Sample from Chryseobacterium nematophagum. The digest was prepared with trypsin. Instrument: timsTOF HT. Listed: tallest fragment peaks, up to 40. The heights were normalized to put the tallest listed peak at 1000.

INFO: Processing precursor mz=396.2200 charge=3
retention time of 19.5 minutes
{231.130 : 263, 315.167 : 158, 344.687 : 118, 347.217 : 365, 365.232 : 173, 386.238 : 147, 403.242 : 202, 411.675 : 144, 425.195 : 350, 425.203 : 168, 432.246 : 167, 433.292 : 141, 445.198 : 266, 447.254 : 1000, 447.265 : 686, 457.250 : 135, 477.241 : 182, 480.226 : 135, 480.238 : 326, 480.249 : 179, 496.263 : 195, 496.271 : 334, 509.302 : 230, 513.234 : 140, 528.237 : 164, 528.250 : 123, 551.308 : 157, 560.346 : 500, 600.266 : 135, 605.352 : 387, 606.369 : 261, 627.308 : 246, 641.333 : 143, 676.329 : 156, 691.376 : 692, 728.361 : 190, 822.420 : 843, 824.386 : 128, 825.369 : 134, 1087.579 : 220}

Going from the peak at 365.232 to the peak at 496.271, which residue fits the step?
The gap amounts to 131.039; the matching residue is methionine (M) at residue mass 131.040.

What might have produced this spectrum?
VKHMMISNVK
Confidence: 99%

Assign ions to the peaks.
447.254 (y4+) | 560.346 (y5+) | 691.376 (y6+) | 822.420 (y7+) | 480.249 (y8++) | 1087.579 (y9+) | 365.232 (b3+) | 496.271 (b4+) | 627.308 (b5+) | 347.217 (b3-H2O+) | 315.167 (int. ISN) | 513.234 (int. HMMI)

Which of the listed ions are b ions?
b3, b4 and b5.

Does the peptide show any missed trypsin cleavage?
After K2; 1 in total.